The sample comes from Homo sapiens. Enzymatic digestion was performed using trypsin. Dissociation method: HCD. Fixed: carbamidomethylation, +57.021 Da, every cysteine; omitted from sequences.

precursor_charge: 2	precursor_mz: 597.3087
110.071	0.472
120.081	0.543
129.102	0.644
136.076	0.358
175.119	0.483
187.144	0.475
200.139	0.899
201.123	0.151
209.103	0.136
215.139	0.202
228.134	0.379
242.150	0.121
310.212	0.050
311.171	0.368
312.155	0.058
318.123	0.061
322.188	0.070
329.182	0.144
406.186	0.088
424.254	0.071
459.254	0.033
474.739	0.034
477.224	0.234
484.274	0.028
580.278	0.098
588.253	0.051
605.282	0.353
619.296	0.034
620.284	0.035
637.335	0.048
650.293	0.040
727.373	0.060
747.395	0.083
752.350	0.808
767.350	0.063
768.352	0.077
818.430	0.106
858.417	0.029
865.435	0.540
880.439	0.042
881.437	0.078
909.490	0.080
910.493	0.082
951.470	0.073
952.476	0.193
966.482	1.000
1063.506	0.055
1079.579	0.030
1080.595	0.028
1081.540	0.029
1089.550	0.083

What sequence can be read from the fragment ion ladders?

The neutral mass is 1192.603 Da for the 2+ precursor at m/z 597.3087.

y series, reading in from the C-terminus, initial value water plus a proton (19.018):
y1 175.119: +156.101 = R
y3 406.186: +231.067 = a mass that would fit A + C(+57.02)
y4 477.224: +71.038 = A
y5 605.282: +128.058 = Q
y6 752.350: +147.068 = F
y7 865.435: +113.085 = L/I
y8 966.482: +101.047 = T
From the last y ion up to MH+: 227.13 = a mass that would fit A + R, or L/I + N, or Q + V

b ions: N-terminus first, starting mass one proton (1.007):
b2 228.134: +227.127 = a mass that would fit A + R, or L/I + N, or Q + V
b3 329.182: +101.048 = T

So far the sequence reads [227.127]TLFQA[231.067]R, with masses in place of the unread parts. Read L as L or I.

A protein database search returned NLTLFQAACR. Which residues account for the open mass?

227.127 Da is NL, whose residues add up to 227.127.
231.067 Da is AC[+57.0215], whose residues add up to 231.068.
Its calculated mass is 1192.602 Da, and the precursor gives 1192.603.

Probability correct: 99%
Peak labels:
imm. F	120.081
y(1)	175.119
int(LT-CO)	187.144
a(2)	200.139
int(LT)	215.139
b(2)	228.134
b(3)-H2O	311.171
b(3)-NH3	312.155
y(2)-NH3	318.123
b(3)	329.182
y(3)	406.186
b(4)-H2O	424.254
y(8)-H2O++	474.739
y(4)	477.224
y(5)-NH3	588.253
y(5)	605.282
y(6)	752.350
y(7)	865.435
y(8)	966.482